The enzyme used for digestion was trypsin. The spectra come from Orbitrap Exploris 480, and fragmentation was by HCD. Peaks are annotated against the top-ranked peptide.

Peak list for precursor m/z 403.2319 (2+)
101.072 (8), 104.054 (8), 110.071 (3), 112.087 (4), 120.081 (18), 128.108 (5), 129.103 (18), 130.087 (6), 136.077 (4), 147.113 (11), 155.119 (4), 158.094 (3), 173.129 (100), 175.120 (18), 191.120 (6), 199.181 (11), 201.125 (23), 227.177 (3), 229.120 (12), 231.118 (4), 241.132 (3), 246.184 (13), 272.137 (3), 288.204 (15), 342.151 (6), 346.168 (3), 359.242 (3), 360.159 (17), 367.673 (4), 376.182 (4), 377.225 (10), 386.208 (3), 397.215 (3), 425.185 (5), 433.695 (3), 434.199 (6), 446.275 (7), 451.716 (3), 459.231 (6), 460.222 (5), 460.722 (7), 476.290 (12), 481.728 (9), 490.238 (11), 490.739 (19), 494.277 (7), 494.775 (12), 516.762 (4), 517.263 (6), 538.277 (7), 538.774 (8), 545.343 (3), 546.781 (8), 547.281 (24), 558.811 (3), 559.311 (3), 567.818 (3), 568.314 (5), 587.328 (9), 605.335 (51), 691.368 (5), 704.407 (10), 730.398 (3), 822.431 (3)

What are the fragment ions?
* 104.054 = imm(M)
* 129.103 = y_1-H2O
* 130.087 = y_1-NH3
* 147.113 = y_1
* 173.129 = a_2
* 201.125 = b_2
* 229.120 = internal VE
* 231.118 = internal VM
* 246.184 = y_2
* 342.151 = internal EVM-H2O
* 360.159 = internal EVM
* 377.225 = y_3
* 459.231 = internal VEVM
* 476.290 = y_4
* 587.328 = y_5-H2O
* 605.335 = y_5
* 704.407 = y_6

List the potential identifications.
1. TVEVMVK [99%]

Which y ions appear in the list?
y1, y2, y3, y4, y5 and y6.